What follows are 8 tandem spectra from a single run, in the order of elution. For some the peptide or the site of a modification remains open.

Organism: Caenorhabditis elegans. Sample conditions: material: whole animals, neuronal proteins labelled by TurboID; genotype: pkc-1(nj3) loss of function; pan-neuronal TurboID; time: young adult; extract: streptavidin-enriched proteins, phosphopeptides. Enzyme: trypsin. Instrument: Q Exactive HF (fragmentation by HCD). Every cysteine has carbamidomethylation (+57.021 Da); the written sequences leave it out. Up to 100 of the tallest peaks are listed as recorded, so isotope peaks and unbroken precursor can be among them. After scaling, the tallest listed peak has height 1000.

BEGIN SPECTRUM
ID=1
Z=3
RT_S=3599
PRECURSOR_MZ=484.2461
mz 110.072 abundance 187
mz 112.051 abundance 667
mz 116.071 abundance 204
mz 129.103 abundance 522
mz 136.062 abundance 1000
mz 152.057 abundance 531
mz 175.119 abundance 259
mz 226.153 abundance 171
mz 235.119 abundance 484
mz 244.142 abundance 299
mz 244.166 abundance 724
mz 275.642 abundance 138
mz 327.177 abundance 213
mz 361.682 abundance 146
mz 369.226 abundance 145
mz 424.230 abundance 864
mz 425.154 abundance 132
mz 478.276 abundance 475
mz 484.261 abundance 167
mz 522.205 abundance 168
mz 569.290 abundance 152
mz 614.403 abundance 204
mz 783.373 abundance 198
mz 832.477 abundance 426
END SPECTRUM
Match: unassigned

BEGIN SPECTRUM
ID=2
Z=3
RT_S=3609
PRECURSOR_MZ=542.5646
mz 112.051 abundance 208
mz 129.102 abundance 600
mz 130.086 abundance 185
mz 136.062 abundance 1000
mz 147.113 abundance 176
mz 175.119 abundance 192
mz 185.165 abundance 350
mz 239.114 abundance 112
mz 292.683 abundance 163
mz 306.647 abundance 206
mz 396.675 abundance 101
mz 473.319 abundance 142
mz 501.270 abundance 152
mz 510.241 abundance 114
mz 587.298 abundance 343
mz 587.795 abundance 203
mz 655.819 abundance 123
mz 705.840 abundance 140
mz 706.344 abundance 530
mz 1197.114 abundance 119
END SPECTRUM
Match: not identified

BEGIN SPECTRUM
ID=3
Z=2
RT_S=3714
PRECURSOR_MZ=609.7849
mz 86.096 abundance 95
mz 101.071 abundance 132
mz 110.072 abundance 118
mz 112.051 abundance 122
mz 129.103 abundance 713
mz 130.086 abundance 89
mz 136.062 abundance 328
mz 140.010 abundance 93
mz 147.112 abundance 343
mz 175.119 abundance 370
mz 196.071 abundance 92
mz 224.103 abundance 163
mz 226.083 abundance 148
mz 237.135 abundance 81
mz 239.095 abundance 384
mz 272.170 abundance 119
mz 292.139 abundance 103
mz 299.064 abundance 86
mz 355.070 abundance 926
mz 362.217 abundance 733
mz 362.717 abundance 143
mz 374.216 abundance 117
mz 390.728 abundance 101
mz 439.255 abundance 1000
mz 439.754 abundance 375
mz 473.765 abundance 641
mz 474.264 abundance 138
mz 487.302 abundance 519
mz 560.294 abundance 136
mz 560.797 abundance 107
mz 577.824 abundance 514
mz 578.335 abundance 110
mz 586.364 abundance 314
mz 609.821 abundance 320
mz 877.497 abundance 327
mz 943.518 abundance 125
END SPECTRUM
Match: SSS[Phospho]PGHVIAQR, probability 0.90; else S[Phospho]SSPGHVIAQR, probability 0.05
Calculated monoisotopic mass: 1217.5554 Da
Error: -0.1 ppm
Bonds covered: 7 of 10
From protein: Kinesin motor domain-containing protein (CELE_T28C6.7, X5M5W2)
Ions assigned, taking the likeliest candidate:
- 175.119: y1
- 374.216: y3
- 487.302: y4
- 586.364: y5
- 362.217: y6++
- 390.728: y7++
- 877.497: y8
- 439.255: y8++
- 473.765: y9-H3PO4++
- 237.135: int(HV)
- 292.139: int(PGH)
- 86.096: imm(L/I)
- 101.071: imm(Q)
- 110.072: imm(H)
- 362.717: y6++ M+1
- 439.754: y8++ M+1
- 474.264: y9-H3PO4++ M+1

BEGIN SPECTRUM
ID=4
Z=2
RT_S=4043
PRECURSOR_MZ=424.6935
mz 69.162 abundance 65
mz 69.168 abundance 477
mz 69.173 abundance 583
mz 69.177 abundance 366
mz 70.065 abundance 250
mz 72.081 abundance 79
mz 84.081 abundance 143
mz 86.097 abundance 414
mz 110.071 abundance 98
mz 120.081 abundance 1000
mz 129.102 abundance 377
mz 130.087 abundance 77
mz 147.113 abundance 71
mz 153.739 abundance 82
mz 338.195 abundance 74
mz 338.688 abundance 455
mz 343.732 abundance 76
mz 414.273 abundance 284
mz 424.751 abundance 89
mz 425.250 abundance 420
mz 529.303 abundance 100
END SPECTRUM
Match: no peptide assigned

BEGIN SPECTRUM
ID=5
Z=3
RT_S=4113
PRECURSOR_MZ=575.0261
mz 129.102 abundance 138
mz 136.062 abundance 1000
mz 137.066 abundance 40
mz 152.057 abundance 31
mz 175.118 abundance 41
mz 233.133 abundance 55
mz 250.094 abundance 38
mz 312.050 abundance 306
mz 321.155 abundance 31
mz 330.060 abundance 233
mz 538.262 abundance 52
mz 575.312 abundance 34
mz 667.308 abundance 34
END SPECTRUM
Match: unknown

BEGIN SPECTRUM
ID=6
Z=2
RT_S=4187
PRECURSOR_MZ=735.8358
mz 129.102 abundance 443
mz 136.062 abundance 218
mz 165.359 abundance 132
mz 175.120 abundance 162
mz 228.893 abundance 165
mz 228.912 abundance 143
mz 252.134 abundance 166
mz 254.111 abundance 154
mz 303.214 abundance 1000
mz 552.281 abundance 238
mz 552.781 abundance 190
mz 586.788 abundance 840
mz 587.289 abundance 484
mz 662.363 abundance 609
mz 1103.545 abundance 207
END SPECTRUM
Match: LSS[Phospho]PSEQPFDKR, probability 0.85
Calculated monoisotopic mass: 1469.6552 Da
Error: +1.3 ppm
Bonds covered: 4 of 11
From protein: Dystrophin-1 (dys-1, Q9TW65)
Ions assigned:
- 175.120: y1
- 303.214: y2
- 662.363: y5
- 1103.545: y9
- 552.281: y9++
- 586.788: y10-H3PO4++
- 552.781: y9++ M+1
- 587.289: y10-H3PO4++ M+1

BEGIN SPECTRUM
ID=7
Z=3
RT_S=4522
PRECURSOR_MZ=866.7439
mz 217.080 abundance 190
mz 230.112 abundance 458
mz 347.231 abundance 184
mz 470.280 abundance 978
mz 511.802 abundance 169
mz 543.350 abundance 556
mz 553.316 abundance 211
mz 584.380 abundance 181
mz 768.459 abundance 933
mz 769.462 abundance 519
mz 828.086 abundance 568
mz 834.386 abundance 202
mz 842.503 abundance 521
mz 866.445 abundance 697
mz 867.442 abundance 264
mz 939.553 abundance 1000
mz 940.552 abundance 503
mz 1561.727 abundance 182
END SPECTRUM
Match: TQQSDKDASVSETTT[Phospho]PPTTPVTVK, probability 0.25; else TQQS[Phospho]DKDASVSETTTPPTTPVTVK, probability 0.20; else TQQSDKDAS[Phospho]VSETTTPPTTPVTVK, probability 0.20; else TQQSDKDASVS[Phospho]ETTTPPTTPVTVK, probability 0.10
Ions assigned, taking the likeliest candidate:
- 347.231: y3
- 543.350: y5
- 842.503: y8
- 939.553: y9
- 470.280: y9++
- 230.112: b2
- 511.802: y10-H3PO4++
- 217.080: int(SE)
- 940.552: y9 M+1

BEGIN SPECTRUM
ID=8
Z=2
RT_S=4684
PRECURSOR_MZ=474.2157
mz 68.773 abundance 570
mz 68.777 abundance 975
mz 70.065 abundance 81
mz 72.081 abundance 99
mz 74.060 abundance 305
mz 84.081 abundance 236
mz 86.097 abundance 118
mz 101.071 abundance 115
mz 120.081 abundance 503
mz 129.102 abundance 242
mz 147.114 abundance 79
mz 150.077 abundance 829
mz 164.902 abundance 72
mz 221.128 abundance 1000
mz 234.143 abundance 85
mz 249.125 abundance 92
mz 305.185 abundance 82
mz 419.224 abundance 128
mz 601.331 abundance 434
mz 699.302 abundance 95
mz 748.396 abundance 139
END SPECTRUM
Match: TFS[Phospho]LNASK, probability 0.95
Calculated monoisotopic mass: 946.4161 Da
Error: +0.8 ppm
Bonds covered: 5 of 7
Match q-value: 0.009
From protein: Eukaryotic elongation factor 2 kinase (efk-1, O01991)
Ions assigned:
- 147.114: y1
- 234.143: y2
- 305.185: y3
- 419.224: y4
- 699.302: y6
- 249.125: b2
- 129.102: y1-H2O
- 601.331: y6-H3PO4
- 748.396: y7-H3PO4
- 74.060: a1
- 221.128: a2
- 84.081: imm(K-NH3)
- 86.097: imm(L/I)
- 120.081: imm(F)